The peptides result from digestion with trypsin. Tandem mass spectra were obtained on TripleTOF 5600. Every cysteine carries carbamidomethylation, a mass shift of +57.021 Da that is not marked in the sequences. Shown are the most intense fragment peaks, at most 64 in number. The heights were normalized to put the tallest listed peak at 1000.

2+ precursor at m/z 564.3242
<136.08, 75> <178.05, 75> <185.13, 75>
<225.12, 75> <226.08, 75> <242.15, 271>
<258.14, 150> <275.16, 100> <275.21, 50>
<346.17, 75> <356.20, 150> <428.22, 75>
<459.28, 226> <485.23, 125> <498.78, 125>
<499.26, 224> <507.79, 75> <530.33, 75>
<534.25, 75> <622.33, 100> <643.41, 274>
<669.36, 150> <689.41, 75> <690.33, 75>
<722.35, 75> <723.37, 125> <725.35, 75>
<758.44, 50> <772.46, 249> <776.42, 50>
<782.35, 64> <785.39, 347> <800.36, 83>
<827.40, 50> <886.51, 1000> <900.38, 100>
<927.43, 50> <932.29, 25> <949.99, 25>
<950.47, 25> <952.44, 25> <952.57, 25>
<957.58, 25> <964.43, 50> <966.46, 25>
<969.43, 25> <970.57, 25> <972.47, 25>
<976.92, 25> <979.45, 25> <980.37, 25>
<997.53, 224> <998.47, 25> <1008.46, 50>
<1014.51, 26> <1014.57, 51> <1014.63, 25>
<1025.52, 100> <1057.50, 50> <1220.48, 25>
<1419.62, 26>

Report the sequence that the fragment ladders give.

For the precursor at m/z 564.3242 in charge state 2+, the neutral mass is 1126.634 Da.

The y ladder begins at 19.018 (water plus a proton) and is read from the C-terminus:
y 459.28: +440.26 = an unresolved gap
y 530.33: +71.05 = A
y 643.41: +113.08 = L/I
y 772.46: +129.05 = E
y 886.51: +114.05 = N
y 1014.57: +128.06 = Q
How far from the last y ion to MH+? 113.07 = L/I

Reading the b ions from the N-terminus, with a proton (1.007) as the start:
b2 242.15: +241.14 = a gap, perhaps L/I + Q
b3 356.20: +114.05 = N
b4 485.23: +129.03 = E
b6 669.36: +184.13 = a gap, perhaps A + L/I
MH+ - H2O - last b ion: 440.27 = an unresolved gap

Sequence with mass gaps: LQNELA<gap 440.26>. L stands for leucine or isoleucine, which have the same mass.

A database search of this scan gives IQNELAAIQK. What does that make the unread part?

AIQK accounts for the 440.26 gap (calc. 440.275).
The peptide's calculated mass is 1126.635 Da.

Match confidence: 0.99
Identified fragments: y4 = 459.28, y5 = 530.33, y6 = 643.41, y7 = 772.46, y8 = 886.51, y9 = 1014.57, y9++ = 507.79, b2 = 242.15, b3 = 356.20, b4 = 485.23, b6 = 669.36, y2-NH3 = 258.14, y9-NH3 = 997.53, y9-H2O++ = 498.78, y9-NH3++ = 499.26, b2-NH3 = 225.12, b7-NH3 = 723.37, int(LA) = 185.13, int(NELA) = 428.22